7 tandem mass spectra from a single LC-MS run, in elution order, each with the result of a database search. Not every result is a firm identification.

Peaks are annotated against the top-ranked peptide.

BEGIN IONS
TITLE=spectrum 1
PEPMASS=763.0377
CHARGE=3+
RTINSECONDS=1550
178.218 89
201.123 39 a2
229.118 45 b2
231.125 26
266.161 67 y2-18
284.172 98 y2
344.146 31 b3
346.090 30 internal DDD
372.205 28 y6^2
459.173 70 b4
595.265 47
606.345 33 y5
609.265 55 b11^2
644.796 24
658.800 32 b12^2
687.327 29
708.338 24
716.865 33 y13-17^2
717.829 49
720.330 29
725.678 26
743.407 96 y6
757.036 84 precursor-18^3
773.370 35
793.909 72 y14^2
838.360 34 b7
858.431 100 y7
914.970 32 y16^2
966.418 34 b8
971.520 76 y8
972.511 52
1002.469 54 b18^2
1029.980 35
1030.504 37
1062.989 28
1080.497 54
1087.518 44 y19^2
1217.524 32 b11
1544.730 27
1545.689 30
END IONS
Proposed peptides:
  LDDDLEHQGGHVLDHGHKHK (99%)
Molecular formula: C97H147N33O32 | Monoisotopic mass: 2286.0890 Da | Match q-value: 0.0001 | Taxon: Macaca mulatta | Measured neutral mass: 2286.091 Da

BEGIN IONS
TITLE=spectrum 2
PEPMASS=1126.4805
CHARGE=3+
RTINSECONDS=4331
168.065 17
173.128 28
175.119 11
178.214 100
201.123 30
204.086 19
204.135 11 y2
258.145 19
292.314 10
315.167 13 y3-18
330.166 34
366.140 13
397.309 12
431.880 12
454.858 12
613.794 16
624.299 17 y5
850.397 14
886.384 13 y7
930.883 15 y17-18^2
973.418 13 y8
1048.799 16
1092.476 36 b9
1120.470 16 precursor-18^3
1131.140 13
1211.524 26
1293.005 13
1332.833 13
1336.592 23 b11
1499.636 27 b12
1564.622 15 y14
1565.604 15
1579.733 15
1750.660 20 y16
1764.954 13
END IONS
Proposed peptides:
  FSPENTRMEPFYKADGESC[+57.0215]SASMMYQEGK (90%)
Molecular formula: C143H213N37O50S4 | Monoisotopic mass: 3376.4145 Da | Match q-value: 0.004 | Measured neutral mass: 3376.420 Da

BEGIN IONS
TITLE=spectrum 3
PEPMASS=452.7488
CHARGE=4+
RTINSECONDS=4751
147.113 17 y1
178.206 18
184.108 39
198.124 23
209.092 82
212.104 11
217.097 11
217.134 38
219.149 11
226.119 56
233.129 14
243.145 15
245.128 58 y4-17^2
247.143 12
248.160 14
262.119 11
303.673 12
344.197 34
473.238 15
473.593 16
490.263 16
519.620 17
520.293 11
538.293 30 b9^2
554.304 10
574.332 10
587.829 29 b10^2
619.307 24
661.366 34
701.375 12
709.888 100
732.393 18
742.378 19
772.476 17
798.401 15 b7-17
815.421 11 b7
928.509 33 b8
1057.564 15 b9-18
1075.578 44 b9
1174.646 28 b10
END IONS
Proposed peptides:
  EEVLTSRLFVQC[+57.0215]KAK (90%)
Molecular formula: C79H134N22O24S | Monoisotopic mass: 1806.9662 Da | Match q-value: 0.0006 | Taxon: Macaca mulatta | Measured neutral mass: 1806.966 Da

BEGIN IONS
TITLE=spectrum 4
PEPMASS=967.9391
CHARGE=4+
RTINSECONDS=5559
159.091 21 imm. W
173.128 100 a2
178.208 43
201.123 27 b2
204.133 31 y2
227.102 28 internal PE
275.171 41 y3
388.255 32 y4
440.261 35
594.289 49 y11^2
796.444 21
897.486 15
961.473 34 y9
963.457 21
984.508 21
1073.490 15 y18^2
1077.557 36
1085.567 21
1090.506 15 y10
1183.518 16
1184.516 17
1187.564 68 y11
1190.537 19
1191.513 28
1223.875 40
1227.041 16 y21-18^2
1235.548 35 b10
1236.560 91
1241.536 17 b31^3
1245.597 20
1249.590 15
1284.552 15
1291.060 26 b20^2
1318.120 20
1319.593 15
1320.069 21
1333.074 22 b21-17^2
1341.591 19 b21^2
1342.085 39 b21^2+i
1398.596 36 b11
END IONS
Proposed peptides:
  SITC[+57.0215]SENRTWYPEVPRC[+57.0215]EWETPEGC[+57.0215]EQVLAGK (90%)
Molecular formula: C165H250N46O56S3 | Monoisotopic mass: 3867.7291 Da | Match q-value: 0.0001 | Measured neutral mass: 3867.727 Da

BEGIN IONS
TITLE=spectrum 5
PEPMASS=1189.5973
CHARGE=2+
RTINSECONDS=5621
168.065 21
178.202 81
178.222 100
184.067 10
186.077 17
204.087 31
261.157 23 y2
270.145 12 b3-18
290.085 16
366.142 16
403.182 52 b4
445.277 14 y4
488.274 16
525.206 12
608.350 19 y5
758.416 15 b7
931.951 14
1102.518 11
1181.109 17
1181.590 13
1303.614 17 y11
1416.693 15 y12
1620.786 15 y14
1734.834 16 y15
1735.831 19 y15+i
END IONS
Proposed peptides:
  SSIDIKNGFISESQYTYALNK (90%)
Molecular formula: C106H164N26O36 | Monoisotopic mass: 2377.1802 Da | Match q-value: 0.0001 | Taxon: Macaca mulatta | Measured neutral mass: 2377.180 Da

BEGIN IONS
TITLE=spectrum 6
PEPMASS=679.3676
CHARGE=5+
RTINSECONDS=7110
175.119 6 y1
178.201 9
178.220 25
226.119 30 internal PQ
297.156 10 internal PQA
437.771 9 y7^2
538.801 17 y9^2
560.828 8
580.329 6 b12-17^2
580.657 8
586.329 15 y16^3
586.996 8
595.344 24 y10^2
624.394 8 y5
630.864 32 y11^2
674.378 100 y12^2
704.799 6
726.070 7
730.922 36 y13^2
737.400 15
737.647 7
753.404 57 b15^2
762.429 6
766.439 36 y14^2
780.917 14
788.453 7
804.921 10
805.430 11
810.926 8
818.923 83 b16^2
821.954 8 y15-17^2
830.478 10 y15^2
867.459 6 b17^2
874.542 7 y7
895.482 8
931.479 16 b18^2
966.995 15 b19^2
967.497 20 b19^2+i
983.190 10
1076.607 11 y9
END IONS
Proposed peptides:
  KVADALTLAVGHVDDMPQALSALSDLHAHKLR (90%)
Molecular formula: C148H246N44O45S | Monoisotopic mass: 3391.8034 Da | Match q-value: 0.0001 | Measured neutral mass: 3391.802 Da

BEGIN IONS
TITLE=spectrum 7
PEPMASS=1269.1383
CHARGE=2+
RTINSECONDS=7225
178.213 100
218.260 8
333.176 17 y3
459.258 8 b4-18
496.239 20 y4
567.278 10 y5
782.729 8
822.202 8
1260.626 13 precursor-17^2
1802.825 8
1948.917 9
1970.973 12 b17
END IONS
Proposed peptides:
  YLSLLTTLSNRVC[+57.0215]SQYAAYGEK (60%)
Measured neutral mass: 2536.262 Da

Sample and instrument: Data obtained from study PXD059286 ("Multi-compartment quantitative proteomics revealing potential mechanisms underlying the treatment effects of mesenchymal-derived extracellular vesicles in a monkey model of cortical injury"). Sample species: Macaca mulatta. Experimental condition: material: depleted plasma; health: cortical injury of primary motor cortex; time: 14 days after injury (before second infusion). Proteins were digested with trypsin. MS2 spectra: HCD, acquired on Orbitrap Fusion Lumos.